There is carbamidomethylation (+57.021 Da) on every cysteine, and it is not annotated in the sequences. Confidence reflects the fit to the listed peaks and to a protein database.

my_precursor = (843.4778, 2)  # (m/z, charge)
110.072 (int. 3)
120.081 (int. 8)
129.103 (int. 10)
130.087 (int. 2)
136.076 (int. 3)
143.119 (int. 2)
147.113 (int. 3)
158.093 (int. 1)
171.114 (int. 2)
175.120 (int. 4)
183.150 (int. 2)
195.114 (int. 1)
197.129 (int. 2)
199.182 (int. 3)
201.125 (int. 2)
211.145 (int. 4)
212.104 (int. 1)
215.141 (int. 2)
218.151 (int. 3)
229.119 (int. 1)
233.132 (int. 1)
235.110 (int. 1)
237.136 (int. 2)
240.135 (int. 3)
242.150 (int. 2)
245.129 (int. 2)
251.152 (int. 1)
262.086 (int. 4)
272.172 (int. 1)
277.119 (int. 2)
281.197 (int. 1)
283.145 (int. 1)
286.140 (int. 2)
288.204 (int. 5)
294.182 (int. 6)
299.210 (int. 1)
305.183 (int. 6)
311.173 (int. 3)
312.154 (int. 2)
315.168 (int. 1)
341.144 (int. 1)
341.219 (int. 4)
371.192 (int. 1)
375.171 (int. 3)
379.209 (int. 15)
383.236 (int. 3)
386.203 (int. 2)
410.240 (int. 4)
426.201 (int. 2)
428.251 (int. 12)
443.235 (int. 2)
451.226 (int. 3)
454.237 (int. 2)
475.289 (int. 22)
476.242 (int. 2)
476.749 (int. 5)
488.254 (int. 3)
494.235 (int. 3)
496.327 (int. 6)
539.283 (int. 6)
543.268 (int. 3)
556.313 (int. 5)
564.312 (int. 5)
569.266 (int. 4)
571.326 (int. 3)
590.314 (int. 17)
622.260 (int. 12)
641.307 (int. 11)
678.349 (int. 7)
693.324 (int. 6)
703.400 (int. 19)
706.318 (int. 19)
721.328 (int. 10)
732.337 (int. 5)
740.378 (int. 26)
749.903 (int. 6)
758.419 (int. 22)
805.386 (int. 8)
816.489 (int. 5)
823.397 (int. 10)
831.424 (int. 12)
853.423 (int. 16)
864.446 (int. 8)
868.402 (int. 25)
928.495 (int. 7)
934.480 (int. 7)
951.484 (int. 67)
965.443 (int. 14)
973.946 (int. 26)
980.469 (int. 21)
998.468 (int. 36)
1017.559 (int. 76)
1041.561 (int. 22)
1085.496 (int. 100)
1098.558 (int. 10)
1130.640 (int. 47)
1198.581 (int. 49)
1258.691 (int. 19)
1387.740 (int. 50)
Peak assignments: y1-H2O (129.10), y1-NH3 (130.09), a2 (143.12), y1 (147.11), b2 (171.11), y2-NH3 (201.13), y2 (218.15), b3-H2O (281.20), internal-LDG (286.14), b3 (299.21), y3 (305.18), internal-LSN (315.17), internal-EQL (371.19), internal-KEQ (386.20), b4-H2O (410.24), b4 (428.25), y5 (475.29), b5-NH3 (539.28), b5 (556.31), y6 (590.31), y7 (703.40), y14-NH3^2+ (749.90), y14^2+ (758.42), y8 (816.49), y10 (1017.56), y11 (1130.64), y12 (1258.69), y13 (1387.74)
First choice: GIKEQLSNLLDGLSAK
Conf.: 99%
Modified residues: none | Theoretical neutral mass: 1684.9359 Da | Precursor error: +3.0 ppm | Intensity explained: 34% | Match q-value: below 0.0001 | From protein: Nucleolar protein NOP5, putative (BN1205_043760, B9QF67) | Residues: 122-137 | Organism: Toxoplasma gondii | Precursor neutral mass: 1684.941 Da | Order not fixed by the main ion series: G1-I2, S7-N8, G12-L13
Further peaks fit a co-eluting peptide: LLNM[Oxidation]LSEEVFDFGR (2+), giving y1 (175.12), b3 (341.22), y3 (379.21), b4 (488.25), y4 (494.24), y5 (641.31), y6 (740.38), y9 (1085.50), y10 (1198.58)

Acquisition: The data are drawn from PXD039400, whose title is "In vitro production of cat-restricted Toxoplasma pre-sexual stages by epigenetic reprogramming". Species listed for the study: Homo sapiens and Toxoplasma gondii RH. The digest was prepared with trypsin. Instrument: Q Exactive HF.